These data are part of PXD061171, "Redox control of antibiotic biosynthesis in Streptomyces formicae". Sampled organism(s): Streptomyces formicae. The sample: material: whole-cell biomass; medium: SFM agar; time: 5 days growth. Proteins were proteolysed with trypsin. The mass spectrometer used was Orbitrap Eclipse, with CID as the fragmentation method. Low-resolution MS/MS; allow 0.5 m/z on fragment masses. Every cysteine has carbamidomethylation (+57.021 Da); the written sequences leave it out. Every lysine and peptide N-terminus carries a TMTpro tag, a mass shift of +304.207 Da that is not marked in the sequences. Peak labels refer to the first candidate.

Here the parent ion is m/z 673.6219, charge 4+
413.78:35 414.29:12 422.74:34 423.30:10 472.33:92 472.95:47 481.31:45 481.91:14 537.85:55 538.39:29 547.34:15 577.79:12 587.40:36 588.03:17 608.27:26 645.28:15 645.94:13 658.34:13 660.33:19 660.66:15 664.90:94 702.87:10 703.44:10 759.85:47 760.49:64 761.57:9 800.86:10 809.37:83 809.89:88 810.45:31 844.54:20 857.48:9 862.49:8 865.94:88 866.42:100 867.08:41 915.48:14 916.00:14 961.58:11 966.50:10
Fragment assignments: [(760.49, "y6"), (645.28, "y12^2+"), (702.87, "y13^2+"), (759.85, "y14^2+"), (809.89, "y15^2+"), (866.42, "y16^2+"), (577.79, "y16^3+"), (915.48, "y17^2+"), (547.34, "b2"), (660.33, "b3"), (862.49, "b5"), (961.58, "b6"), (844.54, "b5-H2O"), (966.50, "b16^2+ or y18^2+")]
Proposed peptides: {"EIITTVLVNDTVNTGGSTFLHR": "90%"}
PTMs: only the fixed ones | Molecular formula: C112[13C]7H196N30[15N]2O38 | Cleavages seen: 9 of 21 | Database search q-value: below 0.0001